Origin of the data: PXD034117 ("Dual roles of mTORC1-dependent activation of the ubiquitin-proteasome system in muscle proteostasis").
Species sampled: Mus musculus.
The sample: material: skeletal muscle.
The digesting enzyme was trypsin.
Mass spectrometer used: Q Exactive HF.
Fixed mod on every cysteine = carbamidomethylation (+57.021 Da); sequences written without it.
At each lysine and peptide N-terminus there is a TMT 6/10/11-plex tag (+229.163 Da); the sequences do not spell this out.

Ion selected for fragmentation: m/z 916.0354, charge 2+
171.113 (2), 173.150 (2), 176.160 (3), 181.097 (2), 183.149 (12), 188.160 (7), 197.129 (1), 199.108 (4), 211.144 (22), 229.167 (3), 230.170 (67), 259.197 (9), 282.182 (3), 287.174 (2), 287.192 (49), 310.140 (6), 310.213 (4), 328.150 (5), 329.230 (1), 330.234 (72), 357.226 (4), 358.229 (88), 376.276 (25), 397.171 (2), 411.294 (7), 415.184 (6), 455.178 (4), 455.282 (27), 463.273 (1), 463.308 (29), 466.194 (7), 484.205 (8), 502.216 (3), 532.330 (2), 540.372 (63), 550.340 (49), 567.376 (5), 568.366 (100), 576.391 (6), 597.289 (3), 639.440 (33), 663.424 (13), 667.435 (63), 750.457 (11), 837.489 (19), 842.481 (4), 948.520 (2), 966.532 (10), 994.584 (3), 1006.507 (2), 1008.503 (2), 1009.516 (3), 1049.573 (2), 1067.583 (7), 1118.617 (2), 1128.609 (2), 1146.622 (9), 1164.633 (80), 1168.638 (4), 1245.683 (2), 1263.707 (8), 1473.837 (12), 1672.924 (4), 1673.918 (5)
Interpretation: GAPIVPTESSISSK
Confidence: 0.99
PTMs: only the fixed ones | Elemental formula: C75[13C]8H141N17[15N]2O26 | Theoretical neutral mass: 1830.0504 Da | Bond coverage: 13 of 13 | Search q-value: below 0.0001 | Protein match: Nascent polypeptide-associated complex subunit alpha, muscle-specific form (Naca, P70670) | Taxon: Mus musculus | Residues whose order the peaks leave open: none
Fragment matches:
m/z 376.276: y1
m/z 463.308: y2
m/z 550.340: y3
m/z 663.424: y4
m/z 750.457: y5
m/z 837.489: y6
m/z 966.532: y7
m/z 1067.583: y8
m/z 1164.633: y9
m/z 1263.707: y10
m/z 1473.837: y12
m/z 287.192: b1
m/z 358.229: b2
m/z 455.282: b3
m/z 568.366: b4
m/z 667.435: b5
m/z 994.584: b8
m/z 1168.638: b10
m/z 532.330: y3-18
m/z 948.520: y7-18
m/z 1049.573: y8-18
m/z 1146.622: y9-18
m/z 1245.683: y10-18
m/z 259.197: a1
m/z 330.234: a2
m/z 540.372: a4
m/z 639.440: a5
m/z 171.113: internal-PT-28
m/z 181.097: internal-PT-18
m/z 183.149: internal-PI-28
m/z 197.129: internal-VP
m/z 199.108: internal-PT
m/z 211.144: internal-PI
m/z 282.182: internal-API
m/z 310.140: internal-PTE-18
m/z 310.213: internal-PIV
m/z 328.150: internal-PTE
m/z 415.184: internal-PTES
m/z 502.216: internal-PTESS
m/z 230.170: tag ion